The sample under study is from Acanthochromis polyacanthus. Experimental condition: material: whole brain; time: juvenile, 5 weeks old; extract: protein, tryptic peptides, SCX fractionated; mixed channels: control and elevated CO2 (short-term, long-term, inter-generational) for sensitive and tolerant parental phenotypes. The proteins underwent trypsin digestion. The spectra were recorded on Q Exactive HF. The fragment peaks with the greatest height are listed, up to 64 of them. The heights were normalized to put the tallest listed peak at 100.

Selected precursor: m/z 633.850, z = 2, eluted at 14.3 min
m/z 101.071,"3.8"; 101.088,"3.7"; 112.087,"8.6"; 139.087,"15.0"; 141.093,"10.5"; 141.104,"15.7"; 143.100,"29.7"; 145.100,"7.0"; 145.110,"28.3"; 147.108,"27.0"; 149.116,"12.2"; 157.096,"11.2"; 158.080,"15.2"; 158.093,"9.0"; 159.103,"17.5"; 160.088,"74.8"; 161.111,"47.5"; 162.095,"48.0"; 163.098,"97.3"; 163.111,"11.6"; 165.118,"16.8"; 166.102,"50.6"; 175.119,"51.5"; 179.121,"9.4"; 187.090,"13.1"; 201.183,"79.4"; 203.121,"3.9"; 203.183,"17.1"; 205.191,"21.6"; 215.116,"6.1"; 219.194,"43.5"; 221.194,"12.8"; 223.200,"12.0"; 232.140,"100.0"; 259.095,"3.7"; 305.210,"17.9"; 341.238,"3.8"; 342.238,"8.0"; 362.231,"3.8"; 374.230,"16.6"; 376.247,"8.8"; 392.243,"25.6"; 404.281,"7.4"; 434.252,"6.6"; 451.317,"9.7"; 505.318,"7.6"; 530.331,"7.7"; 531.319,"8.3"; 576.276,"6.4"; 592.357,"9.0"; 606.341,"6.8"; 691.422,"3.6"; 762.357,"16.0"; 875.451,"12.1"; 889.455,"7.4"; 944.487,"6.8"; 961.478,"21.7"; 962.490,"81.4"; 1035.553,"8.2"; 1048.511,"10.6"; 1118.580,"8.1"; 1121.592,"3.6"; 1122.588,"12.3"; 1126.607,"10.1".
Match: (itraq8)-SISVATGDGR (99%)
Modified residues: an iTRAQ 8-plex tag on the N-terminus; Molecular formula: C45[13C]7H91N16[15N]O19; Theoretical neutral mass: 1265.6882 Da; Share of listed intensity explained: 22%; Backbone bonds with an ion: 6 of 9; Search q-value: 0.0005
What each peak is: 112.087 [Imm-R-NH3]; 158.093 [y1-NH3]; 175.119 [y1]; 215.116 [y2-NH3]; 232.140 [y2]; 305.210 [cleaved tag]; 392.243 [b1]; 505.318 [b2]; 576.276 [y6]; 592.357 [b3]; 691.422 [b4]; 762.357 [y8]; 875.451 [y9]; 1035.553 [b8]